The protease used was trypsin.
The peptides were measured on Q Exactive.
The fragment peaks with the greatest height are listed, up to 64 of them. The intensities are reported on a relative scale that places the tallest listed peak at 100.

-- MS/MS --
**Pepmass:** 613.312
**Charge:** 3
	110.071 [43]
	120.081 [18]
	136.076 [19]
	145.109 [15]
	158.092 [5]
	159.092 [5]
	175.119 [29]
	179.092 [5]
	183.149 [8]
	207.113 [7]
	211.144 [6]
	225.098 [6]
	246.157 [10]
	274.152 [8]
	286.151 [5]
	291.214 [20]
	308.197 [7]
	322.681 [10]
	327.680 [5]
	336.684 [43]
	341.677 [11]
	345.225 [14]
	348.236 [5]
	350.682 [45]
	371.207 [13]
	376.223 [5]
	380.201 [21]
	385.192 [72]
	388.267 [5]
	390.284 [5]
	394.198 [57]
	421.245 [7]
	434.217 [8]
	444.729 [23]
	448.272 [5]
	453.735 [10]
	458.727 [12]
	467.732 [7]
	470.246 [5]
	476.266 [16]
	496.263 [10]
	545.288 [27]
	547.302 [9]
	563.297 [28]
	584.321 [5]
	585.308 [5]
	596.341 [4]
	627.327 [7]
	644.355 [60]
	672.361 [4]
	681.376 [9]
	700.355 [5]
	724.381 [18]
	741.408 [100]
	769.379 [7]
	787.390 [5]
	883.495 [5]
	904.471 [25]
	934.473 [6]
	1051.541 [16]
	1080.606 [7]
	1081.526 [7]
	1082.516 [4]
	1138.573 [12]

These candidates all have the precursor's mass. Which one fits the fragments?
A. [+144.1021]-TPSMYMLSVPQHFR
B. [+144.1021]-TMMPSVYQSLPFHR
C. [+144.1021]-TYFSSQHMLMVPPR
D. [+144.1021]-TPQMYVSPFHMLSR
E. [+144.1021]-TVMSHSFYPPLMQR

[+144.1021]-TVMSHSFYPPLMQR, labeled E.

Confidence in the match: high, 99%
Ion assignments:
- 110.071: imm H
- 120.081: imm F
- 136.076: imm Y
- 145.109: intact tag
- 158.092: y1-NH3
- 175.119: y1
- 183.149: internal PL-CO
- 211.144: internal PL
- 225.098: internal SH
- 246.157: b1
- 274.152: y4²⁺
- 286.151: y2-NH3
- 308.197: internal PPL
- 322.681: y5²⁺
- 341.677: b5-H2O²⁺
- 345.225: b2
- 350.682: b5²⁺
- 371.207: y6²⁺
- 385.192: b6-H2O²⁺
- 394.198: b6²⁺
- 434.217: y3
- 448.272: a3
- 458.727: b7-H2O²⁺
- 467.732: b7²⁺
- 470.246: internal PLMQ
- 476.266: b3
- 545.288: b4-H2O
- 547.302: y4
- 563.297: b4
- 627.327: y5-NH3
- 644.355: y5
- 672.361: a5
- 700.355: b5
- 724.381: y6-NH3
- 741.408: y6
- 769.379: b6-H2O
- 787.390: b6
- 904.471: y7
- 1051.541: y8
- 1138.573: y9